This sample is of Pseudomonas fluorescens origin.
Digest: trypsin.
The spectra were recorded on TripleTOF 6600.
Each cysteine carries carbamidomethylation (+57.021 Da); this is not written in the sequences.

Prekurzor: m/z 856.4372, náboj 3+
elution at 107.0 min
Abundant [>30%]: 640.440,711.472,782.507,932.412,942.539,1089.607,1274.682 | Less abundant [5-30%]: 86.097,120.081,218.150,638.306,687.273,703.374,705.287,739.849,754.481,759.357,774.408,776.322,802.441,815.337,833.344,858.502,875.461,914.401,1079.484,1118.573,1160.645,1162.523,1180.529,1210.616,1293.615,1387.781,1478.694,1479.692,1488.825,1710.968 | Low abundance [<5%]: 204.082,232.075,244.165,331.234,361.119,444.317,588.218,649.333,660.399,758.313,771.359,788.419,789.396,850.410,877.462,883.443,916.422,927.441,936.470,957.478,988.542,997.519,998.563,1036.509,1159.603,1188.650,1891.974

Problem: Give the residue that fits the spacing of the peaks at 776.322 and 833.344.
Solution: The observed gap, 57.022, agrees with the residue mass of glycine (G), 57.021.

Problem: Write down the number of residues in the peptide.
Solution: Residue count: 25.

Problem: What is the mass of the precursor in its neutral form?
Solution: The value is 2566.290 Da, the product of (m/z − 1.00728) and 3.

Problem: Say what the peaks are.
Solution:
218.150	y2
331.234	y3
444.317	y4
640.440	y6
711.472	y7
782.507	y8
942.539	y9
1089.607	y10
1160.645	y11
1274.682	y12
1387.781	y13
1488.825	y14
232.075	b2
361.119	b3
705.287	b7
776.322	b8
833.344	b9
932.412	b10
1079.484	b11
1180.529	b12
1293.615	b13
1478.694	b15
1159.603	y23-H2O(2+)
687.273	b7-H2O
758.313	b8-H2O
815.337	b9-H2O
914.401	b10-H2O
1162.523	b12-H2O
204.082	a2
86.097	immonium L/I
120.081	immonium F
1479.692	b15 13C

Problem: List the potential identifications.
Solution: CAEGSTVAGVFTLNAFCAAPVILAK (0.99)